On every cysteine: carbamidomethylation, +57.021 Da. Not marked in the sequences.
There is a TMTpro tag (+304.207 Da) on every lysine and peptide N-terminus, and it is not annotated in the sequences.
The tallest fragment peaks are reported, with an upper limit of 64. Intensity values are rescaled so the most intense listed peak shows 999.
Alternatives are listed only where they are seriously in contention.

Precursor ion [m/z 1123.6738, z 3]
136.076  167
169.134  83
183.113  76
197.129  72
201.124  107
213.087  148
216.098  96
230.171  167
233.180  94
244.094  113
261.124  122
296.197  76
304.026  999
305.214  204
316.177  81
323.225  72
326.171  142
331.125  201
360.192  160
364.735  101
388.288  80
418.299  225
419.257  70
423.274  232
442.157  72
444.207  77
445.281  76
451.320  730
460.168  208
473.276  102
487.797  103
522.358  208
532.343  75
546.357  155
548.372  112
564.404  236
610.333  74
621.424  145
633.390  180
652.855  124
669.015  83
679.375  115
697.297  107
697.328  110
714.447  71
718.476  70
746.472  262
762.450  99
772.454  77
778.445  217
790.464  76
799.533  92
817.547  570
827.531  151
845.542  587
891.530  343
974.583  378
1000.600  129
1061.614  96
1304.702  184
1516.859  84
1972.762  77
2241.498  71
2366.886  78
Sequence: LQSLVESQDLVISLLPYVLHPVVAK
Reliability: near certain, 99%
Molecular formula: C145[13C]14H264N32[15N]4O42; Precursor error: +0.5 ppm; Explained intensity: 50%; Cleavages seen: 13 of 24; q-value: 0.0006; Stretches of unproven order: Q8-D9, L10-V11, I12-H20, P21-V22
Annotation:
| m/z | ion |
|---|---|
| 136.08 | imm. Y |
| 296.20 | int PVV |
| 305.21 | cleaved tag |
| 331.13 | int SQD |
| 360.19 | int PYV |
| 418.30 | b1 |
| 444.21 | int VESQ |
| 451.32 | y1 |
| 460.17 | int ESQD |
| 473.28 | int LPYV |
| 522.36 | y2 |
| 546.36 | b2 |
| 610.33 | int PYVLH |
| 621.42 | y3 |
| 633.39 | b3 |
| 718.48 | a4 |
| 746.47 | b4 |
| 817.55 | y5 |
| 827.53 | b5-H2O |
| 845.54 | b5 |
| 974.58 | b6 |
| 1061.61 | b7 |
| 1304.70 | b9 |
| 1516.86 | b11 |

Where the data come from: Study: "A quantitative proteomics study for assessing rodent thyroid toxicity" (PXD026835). The sample derives from Rattus norvegicus. The proteins had been digested by trypsin. Fragmentation by HCD; spectra measured on Q Exactive HF.